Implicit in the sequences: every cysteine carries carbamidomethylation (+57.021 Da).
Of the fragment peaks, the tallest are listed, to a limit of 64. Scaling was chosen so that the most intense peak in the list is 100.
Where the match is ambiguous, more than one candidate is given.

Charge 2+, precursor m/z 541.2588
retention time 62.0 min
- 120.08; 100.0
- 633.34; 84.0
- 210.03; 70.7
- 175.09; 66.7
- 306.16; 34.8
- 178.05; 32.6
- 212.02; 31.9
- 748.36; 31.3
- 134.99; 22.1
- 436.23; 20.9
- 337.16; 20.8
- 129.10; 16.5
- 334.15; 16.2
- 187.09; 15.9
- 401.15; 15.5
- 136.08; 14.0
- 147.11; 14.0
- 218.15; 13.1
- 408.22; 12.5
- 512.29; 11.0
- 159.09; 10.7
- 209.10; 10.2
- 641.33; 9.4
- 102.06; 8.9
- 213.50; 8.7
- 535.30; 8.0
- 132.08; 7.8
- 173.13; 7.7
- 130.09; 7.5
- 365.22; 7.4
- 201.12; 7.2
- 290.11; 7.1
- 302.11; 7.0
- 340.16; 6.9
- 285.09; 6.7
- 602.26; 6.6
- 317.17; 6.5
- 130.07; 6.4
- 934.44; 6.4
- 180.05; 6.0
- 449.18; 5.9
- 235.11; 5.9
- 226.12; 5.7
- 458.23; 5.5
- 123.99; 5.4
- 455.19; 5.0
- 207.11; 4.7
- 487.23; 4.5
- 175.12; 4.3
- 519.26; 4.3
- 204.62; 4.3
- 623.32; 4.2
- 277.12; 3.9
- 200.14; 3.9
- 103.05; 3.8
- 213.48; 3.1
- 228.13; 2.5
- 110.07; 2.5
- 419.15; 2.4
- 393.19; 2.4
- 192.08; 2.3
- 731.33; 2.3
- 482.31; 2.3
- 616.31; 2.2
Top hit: FWDPQNFK
Conf.: very high
Molecular formula: C53H68N12O13; Explained intensity: 42%; Bond coverage: 5 of 7; Protein match: Rho guanine nucleotide exchange factor 17 (Arhgef17, Q80U35); Protein's organism: Mus musculus; Order not shown by the fragments: P4-Q5, N6-F7
Labelled peaks:
m/z 147.11: y1+
m/z 408.22: y3+
m/z 633.34: y5+
m/z 317.17: y5++
m/z 748.36: y6+
m/z 934.44: y7+
m/z 334.15: b2+
m/z 449.18: b3+
m/z 129.10: y1-H2O+
m/z 130.09: y1-NH3+
m/z 519.26: y4-NH3+
m/z 616.31: y5-NH3+
m/z 731.33: y6-NH3+
m/z 306.16: a2+
m/z 340.16: int. PQN
m/z 455.19: int. DPQN
m/z 487.23: int. PQNF
m/z 120.08: immonium F
m/z 159.09: immonium W

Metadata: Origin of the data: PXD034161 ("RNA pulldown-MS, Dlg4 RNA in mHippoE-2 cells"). This one is from Mus musculus. The sample: strain: mHippoE-2; material: hippocampal cell line lysate; extract: RNA pulldown, streptavidin-agarose, biotin elution. Protease: trypsin. The instrument in this experiment was Q Exactive HF.